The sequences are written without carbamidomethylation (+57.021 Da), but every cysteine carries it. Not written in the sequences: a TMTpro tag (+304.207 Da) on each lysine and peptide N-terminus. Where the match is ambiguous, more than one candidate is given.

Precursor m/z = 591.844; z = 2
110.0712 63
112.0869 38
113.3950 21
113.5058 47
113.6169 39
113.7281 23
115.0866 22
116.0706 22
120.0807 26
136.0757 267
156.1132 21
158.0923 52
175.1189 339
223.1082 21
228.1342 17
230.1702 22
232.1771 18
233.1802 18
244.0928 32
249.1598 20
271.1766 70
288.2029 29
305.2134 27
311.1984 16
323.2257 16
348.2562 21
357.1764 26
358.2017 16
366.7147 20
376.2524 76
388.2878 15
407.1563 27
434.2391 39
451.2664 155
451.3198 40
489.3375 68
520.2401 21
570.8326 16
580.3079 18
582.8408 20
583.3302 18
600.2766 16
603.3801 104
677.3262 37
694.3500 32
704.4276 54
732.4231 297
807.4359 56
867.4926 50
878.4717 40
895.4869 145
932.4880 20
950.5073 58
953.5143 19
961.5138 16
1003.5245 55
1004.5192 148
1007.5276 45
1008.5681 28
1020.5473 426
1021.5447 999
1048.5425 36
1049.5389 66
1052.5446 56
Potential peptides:
1. ALNEYLR (99%)
Matched intensity: 46%; Cleavages seen: 6 of 6; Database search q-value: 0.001; Protein: Cytosolic 10-formyltetrahydrofolate dehydrogenase (Aldh1l1, Q8R0Y6); Species: Mus musculus; Observed mass: 1181.673 Da; Order not fixed by the main ion series: none
Interpreted peaks:
110.0712 63 ?
112.0869 38 imm R-NH3
113.3950 21 ?
113.5058 47 ?
113.6169 39 ?
113.7281 23 ?
115.0866 22 ?
116.0706 22 ?
120.0807 26 ?
136.0757 267 imm Y
156.1132 21 ?
158.0923 52 y1-NH3
175.1189 339 y1
223.1082 21 ?
228.1342 17 internal LN
230.1702 22 ?
232.1771 18 ?
233.1802 18 ?
244.0928 32 internal NE
249.1598 20 ?
271.1766 70 y2-NH3
288.2029 29 y2
305.2134 27 cleaved tag
311.1984 16 ?
323.2257 16 ?
348.2562 21 a1
357.1764 26 internal LNE
358.2017 16 ?
366.7147 20 ?
376.2524 76 b1
388.2878 15 ?
407.1563 27 internal NEY
434.2391 39 y3-NH3
451.2664 155 y3
451.3198 40 ?
489.3375 68 b2
520.2401 21 internal LNEY
570.8326 16 ?
580.3079 18 y4
582.8408 20 precursor-H2O++
583.3302 18 precursor-NH3++
600.2766 16 ?
603.3801 104 b3
677.3262 37 y5-NH3
694.3500 32 y5
704.4276 54 a4
732.4231 297 b4
807.4359 56 y6
867.4926 50 a5
878.4717 40 ?
895.4869 145 b5
932.4880 20 ?
950.5073 58 ?
953.5143 19 ?
961.5138 16 ?
1003.5245 55 ?
1004.5192 148 ?
1007.5276 45 ?
1008.5681 28 b6
1020.5473 426 ?
1021.5447 999 ?
1048.5425 36 ?
1049.5389 66 ?
1052.5446 56 ?

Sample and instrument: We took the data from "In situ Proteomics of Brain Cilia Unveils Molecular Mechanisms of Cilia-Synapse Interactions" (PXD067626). Biological source: Mus musculus. Proximity biotinylation with an Arl13b-TurboID knock-in mouse was used to map the proteome of primary cilia in brain and compare it with kidney cilia. Streptavidin-enriched biotinylated proteins from TurboID and control tissues were quantified by multiplexed TMTpro proteomics after high-pH fractionation. The sample: extract: streptavidin-enriched biotinylated proteins; fraction: fraction 5. The peptides come from proteins digested with trypsin. MS2 fragmentation method: HCD.